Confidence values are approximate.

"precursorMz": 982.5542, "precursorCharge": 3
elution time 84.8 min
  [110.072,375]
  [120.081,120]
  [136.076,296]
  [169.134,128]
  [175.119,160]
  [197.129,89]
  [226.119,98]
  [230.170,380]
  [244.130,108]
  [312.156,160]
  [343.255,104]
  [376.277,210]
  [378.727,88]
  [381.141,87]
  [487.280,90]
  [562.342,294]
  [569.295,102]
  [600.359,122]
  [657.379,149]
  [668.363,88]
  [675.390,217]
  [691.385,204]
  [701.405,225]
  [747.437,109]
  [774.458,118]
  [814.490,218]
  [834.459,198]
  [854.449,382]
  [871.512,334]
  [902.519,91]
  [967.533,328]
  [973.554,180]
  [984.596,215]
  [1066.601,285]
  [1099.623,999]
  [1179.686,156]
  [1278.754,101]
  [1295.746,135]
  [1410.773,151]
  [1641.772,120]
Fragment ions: {"376.277": "y1+", "562.342": "y3+", "691.385": "y4+", "854.449": "y5+", "967.533": "y6+", "1066.601": "y7+", "1179.686": "y8+", "1278.754": "y9+", "834.459": "b13++", "312.156": "DPV internal", "701.405": "VDK(tmt)E internal", "136.076": "Imm-Y", "230.170": "tag ion"}
What it could be: {"IQETLGLDPVDK(tmt)EVIVLYEGEK(tmt)": 0.90}
PTMs: a TMT 6/10/11-plex tag on K12 and a TMT 6/10/11-plex tag on K22
Chemical formula: C128[13C]8H223N27[15N]2O42
Calculated mass: 2944.6415 Da
Intensity explained: 40%
Protein match: Large ribosomal subunit protein bL32m (mRpL32, Q9V9Z1)

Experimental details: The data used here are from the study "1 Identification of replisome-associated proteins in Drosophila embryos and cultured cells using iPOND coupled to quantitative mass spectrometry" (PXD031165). Source species: Drosophila melanogaster. The sample: extract: iPOND streptavidin pull-down of EdU-labelled nascent chromatin; multiplexed conditions: EdU pulse and thymidine chase replicates. Digestion enzyme: trypsin. Fragmentation: HCD.